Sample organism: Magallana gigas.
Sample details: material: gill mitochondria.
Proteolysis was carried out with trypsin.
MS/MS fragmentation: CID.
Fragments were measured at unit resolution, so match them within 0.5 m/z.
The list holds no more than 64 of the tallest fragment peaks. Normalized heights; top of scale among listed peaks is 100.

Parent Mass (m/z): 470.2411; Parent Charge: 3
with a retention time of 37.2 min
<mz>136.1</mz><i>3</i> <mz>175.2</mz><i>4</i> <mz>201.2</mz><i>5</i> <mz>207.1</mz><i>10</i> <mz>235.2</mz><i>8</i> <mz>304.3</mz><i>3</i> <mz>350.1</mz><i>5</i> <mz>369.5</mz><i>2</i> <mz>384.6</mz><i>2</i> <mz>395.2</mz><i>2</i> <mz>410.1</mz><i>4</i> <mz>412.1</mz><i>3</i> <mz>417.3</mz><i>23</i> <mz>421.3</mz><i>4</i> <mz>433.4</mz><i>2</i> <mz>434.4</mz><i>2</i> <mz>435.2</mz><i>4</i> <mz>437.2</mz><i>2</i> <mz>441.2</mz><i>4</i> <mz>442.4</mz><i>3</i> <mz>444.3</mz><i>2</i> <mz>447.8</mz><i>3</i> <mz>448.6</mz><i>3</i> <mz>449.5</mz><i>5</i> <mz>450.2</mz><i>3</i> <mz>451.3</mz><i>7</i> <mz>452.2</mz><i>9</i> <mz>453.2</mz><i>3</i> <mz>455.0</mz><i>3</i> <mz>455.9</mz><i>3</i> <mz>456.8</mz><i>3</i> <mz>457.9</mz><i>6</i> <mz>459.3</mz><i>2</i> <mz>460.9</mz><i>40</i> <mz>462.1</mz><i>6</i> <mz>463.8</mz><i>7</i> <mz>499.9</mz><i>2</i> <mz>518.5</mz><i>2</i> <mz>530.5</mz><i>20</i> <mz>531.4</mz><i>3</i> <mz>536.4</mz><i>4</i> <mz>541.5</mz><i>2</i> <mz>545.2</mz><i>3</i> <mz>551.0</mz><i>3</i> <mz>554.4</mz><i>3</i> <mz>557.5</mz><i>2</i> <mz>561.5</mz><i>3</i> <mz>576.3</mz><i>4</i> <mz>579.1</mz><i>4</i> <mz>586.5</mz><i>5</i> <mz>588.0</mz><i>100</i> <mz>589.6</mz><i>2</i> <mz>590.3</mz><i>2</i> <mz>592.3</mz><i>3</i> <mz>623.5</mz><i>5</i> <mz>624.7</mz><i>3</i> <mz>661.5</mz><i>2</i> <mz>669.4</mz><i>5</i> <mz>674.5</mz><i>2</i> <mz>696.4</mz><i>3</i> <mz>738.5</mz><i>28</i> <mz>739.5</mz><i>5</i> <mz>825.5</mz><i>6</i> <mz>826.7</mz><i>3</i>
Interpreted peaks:
136.1,Y immonium
175.2,y1+
207.1,a2+
235.2,b2+
304.3,y2+
350.1,b3+
417.3,y7++
433.4,y3+
530.5,y9++
576.3,b5+
588.0,y10++
Peptide matches: {"AYDILGNTKEER": "99%"}
PTMs: none; Calculated monoisotopic mass: 1407.6994 Da; Precursor mass error: +1.5 ppm; Backbone bonds with an ion: 6 of 11; Residues whose order the peaks leave open: A1-Y2, G6-K9